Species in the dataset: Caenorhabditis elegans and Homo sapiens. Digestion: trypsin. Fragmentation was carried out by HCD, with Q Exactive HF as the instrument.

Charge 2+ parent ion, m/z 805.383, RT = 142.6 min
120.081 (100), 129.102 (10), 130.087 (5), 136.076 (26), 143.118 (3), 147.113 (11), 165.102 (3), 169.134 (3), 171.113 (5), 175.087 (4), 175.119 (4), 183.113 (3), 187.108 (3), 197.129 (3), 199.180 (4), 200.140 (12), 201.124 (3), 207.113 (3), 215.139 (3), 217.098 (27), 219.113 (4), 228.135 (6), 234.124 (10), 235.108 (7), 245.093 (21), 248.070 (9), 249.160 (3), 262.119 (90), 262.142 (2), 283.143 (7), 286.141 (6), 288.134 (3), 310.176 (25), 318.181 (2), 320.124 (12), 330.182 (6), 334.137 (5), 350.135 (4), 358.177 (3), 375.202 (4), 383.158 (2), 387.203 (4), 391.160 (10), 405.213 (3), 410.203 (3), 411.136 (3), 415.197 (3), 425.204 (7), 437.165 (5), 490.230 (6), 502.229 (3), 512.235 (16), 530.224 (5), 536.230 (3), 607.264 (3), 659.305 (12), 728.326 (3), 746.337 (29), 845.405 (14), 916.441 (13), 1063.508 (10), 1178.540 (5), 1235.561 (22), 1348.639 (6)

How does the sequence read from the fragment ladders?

Neutral mass 1608.751 Da (precursor m/z 805.383, 2+).

From a start of water plus a proton (19.018), the y ions read from the C-terminal end:
y1 147.113: +128.095 = K
y2 310.176: +163.063 = Y
y3 425.204: +115.028 = D
y4 512.235: +87.031 = S
y5 659.305: +147.070 = F
y6 746.337: +87.032 = S
y7 845.405: +99.068 = V
y8 916.441: +71.036 = A
y9 1063.508: +147.067 = F
y10 1178.540: +115.032 = D
y11 1235.561: +57.021 = G
y12 1348.639: +113.078 = L/I
Taking the last y ion from MH+ leaves 261.12 = possibly F + N (order not shown)

b-ion ladder, read starting at the N-terminus, from a single proton (1.007):
b2 262.119: +261.112 = possibly F + N (order not shown)
b3 375.202: +113.083 = L/I

These steps get as far as {261.112}LGDFAVSFSDYK, leaving the gaps open. L stands for leucine or isoleucine, which have the same mass.

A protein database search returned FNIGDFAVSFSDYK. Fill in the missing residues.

261.112: FN, 261.111 by calculation
Calculated mass 1608.746 Da; observed 1608.751 Da.

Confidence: 99%
Ions assigned: imm. F (120.081), b2 (262.119), y6 (746.337), SF-H2O internal (217.098), imm. Y (136.076), y2 (310.176), y11 (1235.561), b2-NH3 (245.093), y4 (512.235), y7 (845.405), y8 (916.441), NI-CO internal (200.140), GDF internal (320.124), y5 (659.305), y1 (147.113), a2 (234.124), GDFA internal (391.160), y1-H2O (129.102), y9 (1063.508), y3 (425.204), SF internal (235.108), NI internal (228.135), y12 (1348.639), IGD internal (286.141), SFSD internal (437.165), y10 (1178.540), b5-NH3 (530.224), y1-NH3 (130.087), IG internal (171.113), DFA internal (334.137), FA internal (219.113), b3 (375.202), FSD internal (350.135), VS internal (187.108), b4-NH3 (415.197), y6-H2O (728.326), IG-CO internal (143.118), b3-NH3 (358.177), SF-CO internal (207.113), FAVS internal (405.213), FAV internal (318.181)